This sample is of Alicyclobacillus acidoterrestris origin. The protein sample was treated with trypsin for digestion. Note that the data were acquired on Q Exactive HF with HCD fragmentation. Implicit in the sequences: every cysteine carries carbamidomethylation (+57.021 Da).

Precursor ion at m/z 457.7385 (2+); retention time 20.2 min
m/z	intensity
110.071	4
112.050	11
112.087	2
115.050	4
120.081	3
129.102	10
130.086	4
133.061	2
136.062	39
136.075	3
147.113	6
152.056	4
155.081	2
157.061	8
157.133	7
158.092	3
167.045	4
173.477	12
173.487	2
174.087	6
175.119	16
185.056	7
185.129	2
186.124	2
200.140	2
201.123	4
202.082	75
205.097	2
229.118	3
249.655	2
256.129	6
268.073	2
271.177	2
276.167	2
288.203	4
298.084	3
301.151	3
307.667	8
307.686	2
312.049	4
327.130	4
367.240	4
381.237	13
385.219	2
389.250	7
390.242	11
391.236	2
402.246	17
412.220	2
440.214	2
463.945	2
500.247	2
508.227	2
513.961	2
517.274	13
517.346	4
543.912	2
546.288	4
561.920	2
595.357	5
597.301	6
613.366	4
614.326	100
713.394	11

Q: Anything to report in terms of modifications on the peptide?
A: No, there is none to report.

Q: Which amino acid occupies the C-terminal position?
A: R = arginine.

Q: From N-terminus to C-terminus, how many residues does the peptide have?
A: Residue count: 8.

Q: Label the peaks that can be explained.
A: y1 = 175.119; y2 = 288.203; y3 = 402.246; y4 = 517.274; y5 = 614.326; y5^2+ = 307.667; y6 = 713.394; b2 = 202.082; b3 = 301.151; y1-NH3 = 158.092; y2-NH3 = 271.177; y3-NH3 = 385.219; y4-NH3 = 500.247; y5-NH3 = 597.301; b2-NH3 = 185.056; a2 = 174.087; int(PDN) = 327.130; int(PDNL) = 440.214; R-NH3 immonium = 112.087

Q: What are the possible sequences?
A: SNVPDNLR
Match confidence: 99%
Other possibilities: none in contention